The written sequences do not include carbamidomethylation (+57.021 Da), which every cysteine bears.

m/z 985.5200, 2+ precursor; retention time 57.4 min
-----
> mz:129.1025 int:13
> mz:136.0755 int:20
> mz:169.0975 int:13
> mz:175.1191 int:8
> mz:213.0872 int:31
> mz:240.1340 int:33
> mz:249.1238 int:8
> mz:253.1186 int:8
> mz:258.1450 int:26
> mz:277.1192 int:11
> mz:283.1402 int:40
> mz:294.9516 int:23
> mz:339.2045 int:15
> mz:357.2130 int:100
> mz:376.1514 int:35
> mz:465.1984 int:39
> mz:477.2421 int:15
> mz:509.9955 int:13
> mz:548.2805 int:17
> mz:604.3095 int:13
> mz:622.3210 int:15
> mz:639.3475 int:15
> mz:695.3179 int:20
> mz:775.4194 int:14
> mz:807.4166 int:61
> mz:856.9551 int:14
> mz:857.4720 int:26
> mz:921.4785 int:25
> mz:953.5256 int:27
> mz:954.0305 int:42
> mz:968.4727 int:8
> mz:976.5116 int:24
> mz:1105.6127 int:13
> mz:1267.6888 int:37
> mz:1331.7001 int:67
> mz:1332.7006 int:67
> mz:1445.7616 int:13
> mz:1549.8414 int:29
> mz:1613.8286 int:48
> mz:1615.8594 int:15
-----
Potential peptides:
1. EKVPANPEALLLM[+15.9949]ASSQR (99%)
Mods: oxidation on M13
Formula: C84H144N24O28S
Calculated mass: 1969.0303 Da
Taxon: Homo sapiens
Precursor neutral mass: 1969.025 Da
Residues the ladder does not order: E1-K2, P4-N6, P7-E8, A9-L10, S15-Q17
Fragment ions:
357.2130  b3
1332.7006  y12 13C
1331.7001  y12
807.4166  y15++
1613.8286  y15
954.0305  p-CH4SO++ 13C
283.1402  int. PAN
240.1340  b2-H2O
1549.8414  y15-CH4SO
953.5256  p-CH4SO++
258.1450  b2
921.4785  y8
976.5116  p-H2O++
695.3179  y6
548.2805  y5
622.3210  b6-NH3
639.3475  b6
339.2045  b3-H2O
477.2421  y4
856.9551  y16++
775.4194  y15-CH4SO++
169.0975  int. PA
1105.6127  y10
175.1191  y1

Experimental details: Sample species: Homo sapiens. Digest: trypsin. The spectra were recorded with HCD fragmentation.